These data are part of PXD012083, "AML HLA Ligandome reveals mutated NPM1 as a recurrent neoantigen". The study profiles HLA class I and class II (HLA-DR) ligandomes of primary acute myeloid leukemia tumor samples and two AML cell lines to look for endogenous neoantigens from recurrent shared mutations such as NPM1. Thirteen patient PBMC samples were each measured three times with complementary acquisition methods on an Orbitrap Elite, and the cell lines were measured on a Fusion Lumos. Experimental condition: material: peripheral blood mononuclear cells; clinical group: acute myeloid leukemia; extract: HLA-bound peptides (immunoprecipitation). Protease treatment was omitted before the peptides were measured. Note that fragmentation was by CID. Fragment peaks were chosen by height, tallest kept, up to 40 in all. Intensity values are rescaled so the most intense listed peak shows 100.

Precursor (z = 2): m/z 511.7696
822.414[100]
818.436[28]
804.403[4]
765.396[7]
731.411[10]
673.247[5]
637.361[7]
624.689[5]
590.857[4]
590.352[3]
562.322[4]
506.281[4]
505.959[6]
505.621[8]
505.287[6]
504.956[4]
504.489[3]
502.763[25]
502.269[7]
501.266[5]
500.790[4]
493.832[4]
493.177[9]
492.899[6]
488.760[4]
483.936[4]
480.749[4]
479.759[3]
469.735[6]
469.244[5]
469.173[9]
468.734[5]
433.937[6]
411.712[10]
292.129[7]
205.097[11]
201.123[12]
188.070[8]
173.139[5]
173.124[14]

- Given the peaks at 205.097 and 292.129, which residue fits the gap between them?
  The gap is 87.032, which matches serine (S), residue mass 87.032.

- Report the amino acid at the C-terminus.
  Tryptophan, W.

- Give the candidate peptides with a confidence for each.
  TVGPKTFSW
Est. probability: 99%
Also possible: none in contention

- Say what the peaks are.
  {"b2": 201.123, "y1": 205.097, "y2": 292.129, "y7 2+": 411.712, "precursor-H2O 2+": 502.763, "b7": 731.411, "y6": 765.396, "y7-H2O": 804.403, "b8": 818.436, "y7": 822.414}

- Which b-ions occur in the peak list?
  b2, b7 and b8.

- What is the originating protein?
  Fanconi anemia core complex-associated protein 20 (FAAP20, Q6NZ36), residues 79 to 87.